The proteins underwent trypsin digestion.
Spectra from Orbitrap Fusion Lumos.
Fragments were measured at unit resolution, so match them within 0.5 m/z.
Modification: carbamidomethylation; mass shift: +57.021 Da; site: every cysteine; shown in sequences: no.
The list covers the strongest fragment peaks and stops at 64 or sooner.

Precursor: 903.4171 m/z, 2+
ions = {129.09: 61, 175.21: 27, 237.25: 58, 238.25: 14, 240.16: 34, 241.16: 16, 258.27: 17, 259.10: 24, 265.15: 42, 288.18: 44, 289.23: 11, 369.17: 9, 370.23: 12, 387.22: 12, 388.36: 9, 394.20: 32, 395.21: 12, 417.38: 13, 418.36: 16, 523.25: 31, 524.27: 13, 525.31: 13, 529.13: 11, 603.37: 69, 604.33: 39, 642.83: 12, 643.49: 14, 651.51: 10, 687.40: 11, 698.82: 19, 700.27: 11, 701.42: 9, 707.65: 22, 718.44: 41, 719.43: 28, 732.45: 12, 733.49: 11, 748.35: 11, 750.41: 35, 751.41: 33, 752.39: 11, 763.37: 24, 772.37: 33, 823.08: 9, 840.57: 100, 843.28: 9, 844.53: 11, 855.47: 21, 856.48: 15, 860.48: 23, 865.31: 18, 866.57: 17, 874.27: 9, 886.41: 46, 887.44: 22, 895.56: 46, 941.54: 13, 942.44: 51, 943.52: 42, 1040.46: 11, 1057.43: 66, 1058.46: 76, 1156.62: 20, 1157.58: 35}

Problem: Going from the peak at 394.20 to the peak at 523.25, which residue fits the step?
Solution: A difference of 129.05 is observed; it matches glutamate (E), residue mass 129.04.

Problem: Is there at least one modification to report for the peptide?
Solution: Negative.

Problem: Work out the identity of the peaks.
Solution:
175.21 y1+
237.25 a2+
265.15 b2+
288.18 y2+
394.20 b3+
417.38 y3+
523.25 b4+
524.27 b4+ isotope
603.37 y5+
732.45 b6-H2O+
750.41 b6+
865.31 b7+
941.54 y8+

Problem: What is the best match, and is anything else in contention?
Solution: {"TYEEKVDSHNGEELR": "99%"}

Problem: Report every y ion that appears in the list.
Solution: y1, y2, y3, y5 and y8.